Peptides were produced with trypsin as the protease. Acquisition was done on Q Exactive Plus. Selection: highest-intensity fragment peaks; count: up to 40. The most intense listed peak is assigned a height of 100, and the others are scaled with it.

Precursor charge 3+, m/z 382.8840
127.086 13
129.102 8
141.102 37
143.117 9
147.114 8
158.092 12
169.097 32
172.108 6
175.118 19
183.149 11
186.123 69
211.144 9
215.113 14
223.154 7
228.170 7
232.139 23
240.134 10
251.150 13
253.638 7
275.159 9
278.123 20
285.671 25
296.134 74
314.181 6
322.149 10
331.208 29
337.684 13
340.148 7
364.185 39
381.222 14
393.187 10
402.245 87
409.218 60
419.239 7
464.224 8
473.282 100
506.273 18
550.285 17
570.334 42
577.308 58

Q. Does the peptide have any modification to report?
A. No, nothing to report.

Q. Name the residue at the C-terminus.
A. It is arginine (R).

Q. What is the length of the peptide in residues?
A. The peptide has 12 residues.

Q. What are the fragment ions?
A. 175.118 (y1) | 232.139 (y2) | 331.208 (y3) | 402.245 (y4) | 473.282 (y5) | 570.334 (y6) | 285.671 (y6(2+)) | 296.134 (b3) | 409.218 (b4) | 506.273 (b5) | 253.638 (b5(2+)) | 577.308 (b6) | 337.684 (b7(2+)) | 158.092 (y1-NH3) | 215.113 (y2-NH3) | 314.181 (y3-NH3) | 278.123 (b3-H2O) | 381.222 (a4) | 141.102 (PA-CO internal) | 169.097 (PA internal) | 183.149 (LP-CO internal) | 211.144 (LP internal) | 223.154 (HL-CO internal) | 240.134 (APA internal) | 251.150 (HL internal) | 419.239 (AHLP internal)

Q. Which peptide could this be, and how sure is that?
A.
1. SAHLPAPAAVGR (prob. 99%)